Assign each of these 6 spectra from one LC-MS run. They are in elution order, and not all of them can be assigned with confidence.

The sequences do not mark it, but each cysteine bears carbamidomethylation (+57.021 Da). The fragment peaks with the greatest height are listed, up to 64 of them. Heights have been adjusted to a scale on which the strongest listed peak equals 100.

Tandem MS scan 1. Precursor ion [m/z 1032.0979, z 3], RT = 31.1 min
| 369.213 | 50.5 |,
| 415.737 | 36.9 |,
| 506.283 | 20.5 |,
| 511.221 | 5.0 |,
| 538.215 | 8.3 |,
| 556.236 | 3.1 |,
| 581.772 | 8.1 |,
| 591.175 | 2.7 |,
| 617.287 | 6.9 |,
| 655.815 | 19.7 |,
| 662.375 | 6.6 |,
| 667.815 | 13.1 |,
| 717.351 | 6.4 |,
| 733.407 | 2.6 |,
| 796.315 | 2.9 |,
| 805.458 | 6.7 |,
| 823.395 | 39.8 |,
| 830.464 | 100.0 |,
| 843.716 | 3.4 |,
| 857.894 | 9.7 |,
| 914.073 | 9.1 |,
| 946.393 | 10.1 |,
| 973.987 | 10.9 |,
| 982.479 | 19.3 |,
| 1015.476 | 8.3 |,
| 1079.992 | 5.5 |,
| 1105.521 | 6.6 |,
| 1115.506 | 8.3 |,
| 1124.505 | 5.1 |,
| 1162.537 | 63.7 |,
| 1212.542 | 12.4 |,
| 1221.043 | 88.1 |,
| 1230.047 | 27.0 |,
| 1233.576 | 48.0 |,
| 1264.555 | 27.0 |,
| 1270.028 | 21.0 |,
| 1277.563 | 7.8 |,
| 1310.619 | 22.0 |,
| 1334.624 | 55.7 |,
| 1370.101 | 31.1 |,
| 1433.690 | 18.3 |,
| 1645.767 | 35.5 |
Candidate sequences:
  AGEPNSPDAEEANS(ph)PDVTAGCDPAGVHPPR | good, 90%
Identified fragments:
| 369.213 | 50.5 | (n/a),
| 415.737 | 36.9 | (y8 2+),
| 506.283 | 20.5 | (y4),
| 511.221 | 5.0 | (n/a),
| 538.215 | 8.3 | (n/a),
| 556.236 | 3.1 | (b6),
| 581.772 | 8.1 | (y11 2+),
| 591.175 | 2.7 | (n/a),
| 617.287 | 6.9 | (y12 2+),
| 655.815 | 19.7 | (n/a),
| 662.375 | 6.6 | (y6),
| 667.815 | 13.1 | (y13 2+),
| 717.351 | 6.4 | (y14 2+),
| 733.407 | 2.6 | (y7),
| 796.315 | 2.9 | (n/a),
| 805.458 | 6.7 | (n/a),
| 823.395 | 39.8 | (y16 2+),
| 830.464 | 100.0 | (y8),
| 843.716 | 3.4 | (n/a),
| 857.894 | 9.7 | (y17-H3PO4 2+),
| 914.073 | 9.1 | (n/a),
| 946.393 | 10.1 | (y27 3+),
| 973.987 | 10.9 | (n/a),
| 982.479 | 19.3 | (n/a),
| 1015.476 | 8.3 | (n/a),
| 1079.992 | 5.5 | (n/a),
| 1105.521 | 6.6 | (y10),
| 1115.506 | 8.3 | (n/a),
| 1124.505 | 5.1 | (n/a),
| 1162.537 | 63.7 | (y11),
| 1212.542 | 12.4 | (n/a),
| 1221.043 | 88.1 | (y24-H3PO4 2+),
| 1230.047 | 27.0 | (n/a),
| 1233.576 | 48.0 | (y12),
| 1264.555 | 27.0 | (y25-H3PO4 2+),
| 1270.028 | 21.0 | (y24 2+),
| 1277.563 | 7.8 | (n/a),
| 1310.619 | 22.0 | (n/a),
| 1334.624 | 55.7 | (y13),
| 1370.101 | 31.1 | (y27-H3PO4 2+),
| 1433.690 | 18.3 | (y14),
| 1645.767 | 35.5 | (y16)

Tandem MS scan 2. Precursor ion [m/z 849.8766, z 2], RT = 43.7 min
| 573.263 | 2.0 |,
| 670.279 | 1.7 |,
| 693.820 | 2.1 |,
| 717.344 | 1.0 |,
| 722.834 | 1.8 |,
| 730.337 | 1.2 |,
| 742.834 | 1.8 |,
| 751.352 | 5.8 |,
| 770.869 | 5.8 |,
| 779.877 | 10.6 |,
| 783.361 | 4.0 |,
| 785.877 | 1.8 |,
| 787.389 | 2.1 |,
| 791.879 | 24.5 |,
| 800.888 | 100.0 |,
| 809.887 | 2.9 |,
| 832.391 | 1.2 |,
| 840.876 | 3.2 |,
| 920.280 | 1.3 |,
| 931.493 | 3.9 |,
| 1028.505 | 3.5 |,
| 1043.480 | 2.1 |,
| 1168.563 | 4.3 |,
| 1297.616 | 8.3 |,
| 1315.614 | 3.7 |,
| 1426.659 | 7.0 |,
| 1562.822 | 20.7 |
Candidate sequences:
  NESAESTLHS(ph)QFIR | fair, 80%
  something unlisted | speculative, 20%
Identified fragments:
| 573.263 | 2.0 | (n/a),
| 670.279 | 1.7 | (n/a),
| 693.820 | 2.1 | (n/a),
| 717.344 | 1.0 | (n/a),
| 722.834 | 1.8 | (n/a),
| 730.337 | 1.2 | (y5),
| 742.834 | 1.8 | (n/a),
| 751.352 | 5.8 | (n/a),
| 770.869 | 5.8 | (n/a),
| 779.877 | 10.6 | (n/a),
| 783.361 | 4.0 | (n/a),
| 785.877 | 1.8 | (n/a),
| 787.389 | 2.1 | (n/a),
| 791.879 | 24.5 | (n/a),
| 800.888 | 100.0 | (p-H3PO4 2+),
| 809.887 | 2.9 | (n/a),
| 832.391 | 1.2 | (n/a),
| 840.876 | 3.2 | (p-H2O 2+),
| 920.280 | 1.3 | (n/a),
| 931.493 | 3.9 | (n/a),
| 1028.505 | 3.5 | (n/a),
| 1043.480 | 2.1 | (n/a),
| 1168.563 | 4.3 | (y9),
| 1297.616 | 8.3 | (y10),
| 1315.614 | 3.7 | (n/a),
| 1426.659 | 7.0 | (b13-H3PO4),
| 1562.822 | 20.7 | (n/a)

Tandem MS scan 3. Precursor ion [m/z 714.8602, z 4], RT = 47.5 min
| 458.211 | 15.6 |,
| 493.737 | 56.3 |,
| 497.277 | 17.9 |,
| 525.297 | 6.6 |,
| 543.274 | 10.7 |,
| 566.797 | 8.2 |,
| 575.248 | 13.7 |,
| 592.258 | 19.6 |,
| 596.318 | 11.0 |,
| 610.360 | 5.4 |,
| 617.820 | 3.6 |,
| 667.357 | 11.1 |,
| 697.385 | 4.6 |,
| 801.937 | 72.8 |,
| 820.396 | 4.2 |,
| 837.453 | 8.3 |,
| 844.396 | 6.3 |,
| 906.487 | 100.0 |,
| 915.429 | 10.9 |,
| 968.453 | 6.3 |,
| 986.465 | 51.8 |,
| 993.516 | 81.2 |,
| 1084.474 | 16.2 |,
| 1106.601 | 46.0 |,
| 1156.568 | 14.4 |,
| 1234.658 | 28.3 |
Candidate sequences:
  S(ph)PPGAGGSPPGAAVAPSALQLSPAAAAAAAHR | fair, 70%
  SPPGAGGS(ph)PPGAAVAPSALQLSPAAAAAAAHR | speculative, 20%
Identified fragments under the best match:
| 458.211 | 15.6 | (n/a),
| 493.737 | 56.3 | (n/a),
| 497.277 | 17.9 | (n/a),
| 525.297 | 6.6 | (n/a),
| 543.274 | 10.7 | (n/a),
| 566.797 | 8.2 | (n/a),
| 575.248 | 13.7 | (n/a),
| 592.258 | 19.6 | (n/a),
| 596.318 | 11.0 | (y6),
| 610.360 | 5.4 | (n/a),
| 617.820 | 3.6 | (n/a),
| 667.357 | 11.1 | (y7),
| 697.385 | 4.6 | (n/a),
| 801.937 | 72.8 | (y17 2+),
| 820.396 | 4.2 | (n/a),
| 837.453 | 8.3 | (y18 2+),
| 844.396 | 6.3 | (b11-H3PO4),
| 906.487 | 100.0 | (y10),
| 915.429 | 10.9 | (b12-H3PO4),
| 968.453 | 6.3 | (n/a),
| 986.465 | 51.8 | (b13-H3PO4),
| 993.516 | 81.2 | (y11),
| 1084.474 | 16.2 | (n/a),
| 1106.601 | 46.0 | (y12),
| 1156.568 | 14.4 | (b15-H3PO4),
| 1234.658 | 28.3 | (y13)

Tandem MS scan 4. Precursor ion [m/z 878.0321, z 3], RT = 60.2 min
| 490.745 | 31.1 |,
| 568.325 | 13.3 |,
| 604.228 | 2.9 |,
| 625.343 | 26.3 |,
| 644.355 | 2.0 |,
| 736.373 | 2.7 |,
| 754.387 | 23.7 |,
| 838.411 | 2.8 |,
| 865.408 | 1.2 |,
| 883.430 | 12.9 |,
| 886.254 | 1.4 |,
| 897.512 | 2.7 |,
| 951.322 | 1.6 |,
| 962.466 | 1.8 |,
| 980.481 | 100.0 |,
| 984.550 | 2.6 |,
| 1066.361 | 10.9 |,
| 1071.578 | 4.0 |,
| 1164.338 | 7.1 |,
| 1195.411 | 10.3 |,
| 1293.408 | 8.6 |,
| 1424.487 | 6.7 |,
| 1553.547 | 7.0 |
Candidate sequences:
  LFPEFDDS(ph)DYDEVPEEGPGAPAR | tentative, 45%
  LFPEFDDSDY(ph)DEVPEEGPGAPAR | tentative, 40%
Identified fragments under the best match:
| 490.745 | 31.1 | (y10 2+),
| 568.325 | 13.3 | (y6),
| 604.228 | 2.9 | (internal-PEFDD),
| 625.343 | 26.3 | (y7),
| 644.355 | 2.0 | (n/a),
| 736.373 | 2.7 | (y8-H2O),
| 754.387 | 23.7 | (y8),
| 838.411 | 2.8 | (n/a),
| 865.408 | 1.2 | (n/a),
| 883.430 | 12.9 | (y9),
| 886.254 | 1.4 | (n/a),
| 897.512 | 2.7 | (n/a),
| 951.322 | 1.6 | (n/a),
| 962.466 | 1.8 | (y10-H2O),
| 980.481 | 100.0 | (y10),
| 984.550 | 2.6 | (n/a),
| 1066.361 | 10.9 | (n/a),
| 1071.578 | 4.0 | (n/a),
| 1164.338 | 7.1 | (n/a),
| 1195.411 | 10.3 | (n/a),
| 1293.408 | 8.6 | (n/a),
| 1424.487 | 6.7 | (b11),
| 1553.547 | 7.0 | (b12)

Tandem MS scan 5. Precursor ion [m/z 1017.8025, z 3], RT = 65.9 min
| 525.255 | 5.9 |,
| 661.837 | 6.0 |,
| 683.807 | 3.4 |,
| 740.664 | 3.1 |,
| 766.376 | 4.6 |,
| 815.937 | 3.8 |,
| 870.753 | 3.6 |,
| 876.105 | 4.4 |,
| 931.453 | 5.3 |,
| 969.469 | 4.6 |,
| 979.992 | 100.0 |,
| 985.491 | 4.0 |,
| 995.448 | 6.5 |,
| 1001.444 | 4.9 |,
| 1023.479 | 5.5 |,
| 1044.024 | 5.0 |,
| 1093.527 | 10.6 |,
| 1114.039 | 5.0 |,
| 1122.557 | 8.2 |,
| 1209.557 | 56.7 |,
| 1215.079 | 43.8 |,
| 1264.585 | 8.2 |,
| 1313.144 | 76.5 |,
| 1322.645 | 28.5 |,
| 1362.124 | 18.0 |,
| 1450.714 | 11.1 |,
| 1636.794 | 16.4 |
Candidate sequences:
  SPGSPVGEGTGS(ph)PPKWQIGEQEFEALMR | fair, 75%
  SPGSPVGEGT(ph)GSPPKWQIGEQEFEALMR | speculative, 15%
Identified fragments under the best match:
| 525.255 | 5.9 | (n/a),
| 661.837 | 6.0 | (y11 2+),
| 683.807 | 3.4 | (n/a),
| 740.664 | 3.1 | (n/a),
| 766.376 | 4.6 | (n/a),
| 815.937 | 3.8 | (n/a),
| 870.753 | 3.6 | (n/a),
| 876.105 | 4.4 | (n/a),
| 931.453 | 5.3 | (y15 2+),
| 969.469 | 4.6 | (n/a),
| 979.992 | 100.0 | (y16 2+),
| 985.491 | 4.0 | (n/a),
| 995.448 | 6.5 | (b12-H3PO4),
| 1001.444 | 4.9 | (n/a),
| 1023.479 | 5.5 | (y8),
| 1044.024 | 5.0 | (n/a),
| 1093.527 | 10.6 | (y19-H3PO4 2+),
| 1114.039 | 5.0 | (n/a),
| 1122.557 | 8.2 | (n/a),
| 1209.557 | 56.7 | (y10),
| 1215.079 | 43.8 | (y22-H3PO4 2+),
| 1264.585 | 8.2 | (n/a),
| 1313.144 | 76.5 | (y24-H3PO4 2+),
| 1322.645 | 28.5 | (y11),
| 1362.124 | 18.0 | (y24 2+),
| 1450.714 | 11.1 | (y12),
| 1636.794 | 16.4 | (y13)

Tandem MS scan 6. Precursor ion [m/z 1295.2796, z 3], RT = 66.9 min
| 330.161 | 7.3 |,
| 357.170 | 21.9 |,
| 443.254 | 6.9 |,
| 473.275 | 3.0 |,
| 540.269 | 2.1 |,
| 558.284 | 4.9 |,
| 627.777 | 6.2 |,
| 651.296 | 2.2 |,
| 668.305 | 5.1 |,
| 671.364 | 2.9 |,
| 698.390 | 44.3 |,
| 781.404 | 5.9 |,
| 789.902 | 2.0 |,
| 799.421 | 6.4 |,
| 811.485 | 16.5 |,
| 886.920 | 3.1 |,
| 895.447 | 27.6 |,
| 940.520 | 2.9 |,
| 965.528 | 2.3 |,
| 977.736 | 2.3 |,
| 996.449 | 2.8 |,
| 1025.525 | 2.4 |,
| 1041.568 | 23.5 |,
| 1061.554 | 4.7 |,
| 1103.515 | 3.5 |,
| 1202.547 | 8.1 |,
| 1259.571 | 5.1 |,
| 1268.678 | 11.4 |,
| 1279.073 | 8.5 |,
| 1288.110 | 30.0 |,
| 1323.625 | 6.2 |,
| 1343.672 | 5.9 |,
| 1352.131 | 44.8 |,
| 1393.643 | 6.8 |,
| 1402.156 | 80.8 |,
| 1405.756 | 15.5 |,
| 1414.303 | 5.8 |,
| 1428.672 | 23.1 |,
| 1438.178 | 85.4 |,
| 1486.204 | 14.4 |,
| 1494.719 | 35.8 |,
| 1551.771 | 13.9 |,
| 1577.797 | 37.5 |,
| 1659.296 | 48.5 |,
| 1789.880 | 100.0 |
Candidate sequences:
  LQDISELLATGAGLS(ph)ESEAEPDGDHNITELPQAVAGR | fair, 65%
  LQDISELLATGAGLSES(ph)EAEPDGDHNITELPQAVAGR | speculative, 15%
  LQDISELLAT(ph)GAGLSESEAEPDGDHNITELPQAVAGR | speculative, 5%
Identified fragments under the best match:
| 330.161 | 7.3 | (n/a),
| 357.170 | 21.9 | (b3),
| 443.254 | 6.9 | (n/a),
| 473.275 | 3.0 | (y5),
| 540.269 | 2.1 | (b5-NH3),
| 558.284 | 4.9 | (n/a),
| 627.777 | 6.2 | (n/a),
| 651.296 | 2.2 | (n/a),
| 668.305 | 5.1 | (n/a),
| 671.364 | 2.9 | (n/a),
| 698.390 | 44.3 | (y7),
| 781.404 | 5.9 | (b7-H2O),
| 789.902 | 2.0 | (n/a),
| 799.421 | 6.4 | (b7),
| 811.485 | 16.5 | (y8),
| 886.920 | 3.1 | (y17-NH3 2+),
| 895.447 | 27.6 | (y17 2+),
| 940.520 | 2.9 | (y9),
| 965.528 | 2.3 | (b9-H2O),
| 977.736 | 2.3 | (n/a),
| 996.449 | 2.8 | (n/a),
| 1025.525 | 2.4 | (n/a),
| 1041.568 | 23.5 | (y10),
| 1061.554 | 4.7 | (n/a),
| 1103.515 | 3.5 | (y21 2+),
| 1202.547 | 8.1 | (y23-H3PO4 2+),
| 1259.571 | 5.1 | (b25-H3PO4 2+),
| 1268.678 | 11.4 | (y12),
| 1279.073 | 8.5 | (n/a),
| 1288.110 | 30.0 | (n/a),
| 1323.625 | 6.2 | (n/a),
| 1343.672 | 5.9 | (n/a),
| 1352.131 | 44.8 | (n/a),
| 1393.643 | 6.8 | (n/a),
| 1402.156 | 80.8 | (y28-H3PO4 2+),
| 1405.756 | 15.5 | (y13),
| 1414.303 | 5.8 | (n/a),
| 1428.672 | 23.1 | (n/a),
| 1438.178 | 85.4 | (n/a),
| 1486.204 | 14.4 | (n/a),
| 1494.719 | 35.8 | (n/a),
| 1551.771 | 13.9 | (n/a),
| 1577.797 | 37.5 | (y15),
| 1659.296 | 48.5 | (n/a),
| 1789.880 | 100.0 | (y17)

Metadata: Taxon: Homo sapiens. This study builds and validates an enrichment method, Response Marker Enrichment Analysis, for inferring the effects of drugs on cancer cells from proteomics data. In this phosphoproteomics set, three acute myeloid leukaemia cell lines (P31/FUJ, MV4-11, HL-60) were treated with cytarabine for 2, 6 or 24 hours or left as controls, in triplicate, to build compound activity marker signatures. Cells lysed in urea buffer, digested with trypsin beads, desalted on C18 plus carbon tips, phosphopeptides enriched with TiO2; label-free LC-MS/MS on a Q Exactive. Sample conditions: strain: P31/FUJ; material: acute myeloid leukaemia cell line cells; health: acute myeloid leukaemia; treatment: cytarabine; dose: 2 µM; time: 6 h; extract: phosphopeptide enrichment (TiO2). Peptides were generated by digestion with trypsin. Acquisition was done on Q Exactive.